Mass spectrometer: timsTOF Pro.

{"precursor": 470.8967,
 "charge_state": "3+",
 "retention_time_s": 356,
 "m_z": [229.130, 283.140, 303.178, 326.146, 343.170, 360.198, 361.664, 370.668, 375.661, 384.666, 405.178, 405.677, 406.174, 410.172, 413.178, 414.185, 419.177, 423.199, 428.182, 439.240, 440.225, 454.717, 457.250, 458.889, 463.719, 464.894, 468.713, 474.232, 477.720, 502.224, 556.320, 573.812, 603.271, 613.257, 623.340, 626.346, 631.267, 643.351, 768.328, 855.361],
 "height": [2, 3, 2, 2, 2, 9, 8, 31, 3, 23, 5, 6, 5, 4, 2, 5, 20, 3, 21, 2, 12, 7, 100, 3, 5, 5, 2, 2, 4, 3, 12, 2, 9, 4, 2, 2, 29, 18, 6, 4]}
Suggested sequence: EERSEHSVPGQR
Conf.: 99%
Formula: C56H91N21O22
Precursor error: +2.5 ppm
Share of listed intensity explained: 77%
Bonds covered: 7 of 11
Source protein: Vicilin-like (LOC101510695, A0A1S2Y087)
Taxon: Cicer arietinum
Specificity: one end was not made by the enzyme
Residues the ladder does not order: E1-S4, Q11-R12
Marked peaks: 457.250 y4, 631.267 b5, 384.666 b6 2+, 428.182 b7 2+, 419.177 b7-H2O 2+, 643.351 y6, 556.320 y5, 440.225 y4-NH3, 360.198 y3, 603.271 a5, 768.328 b6, 464.894 precursor-H2O 3+, 613.257 b5-H2O, 855.361 b7, 477.720 b8 2+, 502.224 b4, 375.661 b6-H2O 2+, 283.140 internal-PGQ, 468.713 b8-H2O 2+, 474.232 a4, 343.170 y3-NH3, 303.178 y2, 439.240 y4-H2O, 229.130 y4 2+